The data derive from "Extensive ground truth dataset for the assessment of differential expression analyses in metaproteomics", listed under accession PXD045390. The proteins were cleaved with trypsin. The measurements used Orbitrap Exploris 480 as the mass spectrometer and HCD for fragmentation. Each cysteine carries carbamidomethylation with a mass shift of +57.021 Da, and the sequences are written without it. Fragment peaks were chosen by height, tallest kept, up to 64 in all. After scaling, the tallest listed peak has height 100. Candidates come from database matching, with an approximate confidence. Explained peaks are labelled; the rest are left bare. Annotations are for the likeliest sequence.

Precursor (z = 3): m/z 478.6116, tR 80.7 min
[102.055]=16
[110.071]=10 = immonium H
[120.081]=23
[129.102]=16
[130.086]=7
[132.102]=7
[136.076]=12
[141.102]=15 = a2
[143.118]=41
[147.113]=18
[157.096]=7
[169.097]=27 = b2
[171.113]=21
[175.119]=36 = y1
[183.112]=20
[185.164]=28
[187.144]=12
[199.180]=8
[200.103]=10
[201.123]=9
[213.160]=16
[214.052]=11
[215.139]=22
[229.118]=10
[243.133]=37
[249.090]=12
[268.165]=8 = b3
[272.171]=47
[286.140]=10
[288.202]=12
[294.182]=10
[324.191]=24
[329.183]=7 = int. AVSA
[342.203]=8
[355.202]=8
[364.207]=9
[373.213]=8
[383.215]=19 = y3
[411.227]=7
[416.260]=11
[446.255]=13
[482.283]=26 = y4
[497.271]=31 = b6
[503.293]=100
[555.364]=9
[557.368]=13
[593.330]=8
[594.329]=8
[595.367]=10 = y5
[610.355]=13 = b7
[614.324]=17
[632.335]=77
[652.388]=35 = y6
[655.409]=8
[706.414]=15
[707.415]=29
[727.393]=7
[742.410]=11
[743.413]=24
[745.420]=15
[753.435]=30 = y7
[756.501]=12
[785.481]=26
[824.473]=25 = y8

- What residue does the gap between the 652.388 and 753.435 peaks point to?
  The gap comes to 101.047. The residue that fits is threonine (T), residue mass 101.048.

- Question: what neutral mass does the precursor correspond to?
  Evaluating 3 × (m/z − 1.00728) gives 1432.813 Da.

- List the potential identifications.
  1. PAVSAAIATGLVAHR - 99%